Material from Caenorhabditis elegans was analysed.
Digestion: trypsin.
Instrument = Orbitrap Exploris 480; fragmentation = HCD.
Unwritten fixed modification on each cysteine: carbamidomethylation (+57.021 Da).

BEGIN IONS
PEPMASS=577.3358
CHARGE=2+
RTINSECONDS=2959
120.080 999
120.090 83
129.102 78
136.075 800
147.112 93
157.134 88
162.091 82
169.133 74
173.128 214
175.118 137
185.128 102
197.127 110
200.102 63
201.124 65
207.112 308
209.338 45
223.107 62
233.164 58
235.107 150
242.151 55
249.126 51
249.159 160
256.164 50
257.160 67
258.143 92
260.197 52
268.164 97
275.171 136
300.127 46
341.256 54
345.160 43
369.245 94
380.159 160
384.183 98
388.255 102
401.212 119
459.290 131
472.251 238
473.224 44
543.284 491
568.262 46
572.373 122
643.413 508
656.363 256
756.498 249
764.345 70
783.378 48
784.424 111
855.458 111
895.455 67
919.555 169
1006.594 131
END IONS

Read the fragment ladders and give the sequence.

Precursor m/z 577.3358, charge 2+, neutral mass 1152.657 Da.

y series | from C-terminus | start H2O + H+ (19.018):
y1 147.112: +128.094 = K
y2 275.171: +128.059 = Q
y3 388.255: +113.084 = L/I
y4 459.290: +71.035 = A
y5 572.373: +113.083 = L/I
y6 643.413: +71.040 = A
y7 756.498: +113.085 = L/I
y8 919.555: +163.057 = Y
y9 1006.594: +87.039 = S
The last y ion falls 147.07 short of MH+, which corresponds to F

The sequence assigned to this spectrum is FSYLALAIQK, and its computed mass is 1152.654 Da. Telling L from I takes more than these masses.

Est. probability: 0.99
Annotation:
120.08 → imm. F
129.10 → y1-H2O+
136.08 → imm. Y
147.11 → y1+
157.13 → internal LA-CO
185.13 → internal LA
207.11 → a2+
235.11 → b2+
242.15 → internal IQ
256.16 → internal ALA
257.16 → y2-H2O+
258.14 → y2-NH3+
275.17 → y2+
369.25 → internal LALA
380.16 → b3-H2O+
388.26 → y3+
459.29 → y4+
572.37 → y5+
643.41 → y6+
756.50 → y7+
919.56 → y8+
1006.59 → y9+